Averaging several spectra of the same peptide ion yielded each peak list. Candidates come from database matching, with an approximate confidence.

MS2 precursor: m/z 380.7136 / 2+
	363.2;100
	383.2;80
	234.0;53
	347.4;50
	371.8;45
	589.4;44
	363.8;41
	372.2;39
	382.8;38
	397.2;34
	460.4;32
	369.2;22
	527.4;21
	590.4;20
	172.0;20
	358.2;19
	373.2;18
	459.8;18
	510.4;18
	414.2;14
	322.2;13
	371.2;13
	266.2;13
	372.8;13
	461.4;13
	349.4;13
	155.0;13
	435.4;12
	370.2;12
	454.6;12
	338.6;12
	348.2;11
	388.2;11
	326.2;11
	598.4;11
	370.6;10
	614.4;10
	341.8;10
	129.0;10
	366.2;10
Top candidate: GNELISK
Match confidence: 99%
Mods: none; Chemical formula: C32H57N9O12; Explained intensity: 35%; Cleavages seen: 5 of 6
Fragment matches: 155.0 [b_2-NH3], 172.0 [b_2], 234.0 [y_2], 347.4 [y_3], 371.8 [prec-H2O++], 414.2 [b_4], 460.4 [y_4], 461.4 [y_4 13C], 527.4 [b_5], 589.4 [y_5], 590.4 [y_5 13C], 614.4 [b_6]

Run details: The sample is from Danio rerio. Fragmentation type: CID. Fragment tolerance: 0.5 m/z.